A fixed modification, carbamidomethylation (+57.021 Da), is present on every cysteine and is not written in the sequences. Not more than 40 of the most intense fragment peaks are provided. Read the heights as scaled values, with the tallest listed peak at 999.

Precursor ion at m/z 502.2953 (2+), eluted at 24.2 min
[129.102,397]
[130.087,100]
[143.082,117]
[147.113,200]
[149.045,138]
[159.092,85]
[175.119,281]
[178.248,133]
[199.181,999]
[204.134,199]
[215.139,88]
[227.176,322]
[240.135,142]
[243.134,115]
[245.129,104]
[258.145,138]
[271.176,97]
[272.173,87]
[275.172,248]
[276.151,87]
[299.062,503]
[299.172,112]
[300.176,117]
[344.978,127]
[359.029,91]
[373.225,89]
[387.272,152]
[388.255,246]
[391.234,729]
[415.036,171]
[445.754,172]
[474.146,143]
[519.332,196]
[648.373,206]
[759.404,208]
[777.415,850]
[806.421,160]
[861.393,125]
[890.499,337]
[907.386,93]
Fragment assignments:
147.113: y1
391.234: y3
519.332: y4
648.373: y5
777.415: y6
890.499: y7
445.754: y7(2+)
227.176: b2
129.102: y1-H2O
130.087: y1-NH3
373.225: y3-H2O
759.404: y6-H2O
199.181: a2
215.139: int. LE-CO
240.135: int. EK-H2O
243.134: int. LE
245.129: int. PF
258.145: int. EK
Top candidate: LLEEKPFK, firm, 99%
Mods: none
Chemical formula: C48H78N10O13
Mass error: +1.1 ppm
Intensity explained: 61%
Bonds covered: 6 of 7
Observed mass: 1002.576 Da
Stretches of unproven order: P6-F7

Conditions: Taxon: Moorella thermoacetica ATCC 39073. Experimental condition: strain: ATCC 39073. Proteins were proteolysed with trypsin. Instrument: Orbitrap Fusion Lumos, HCD.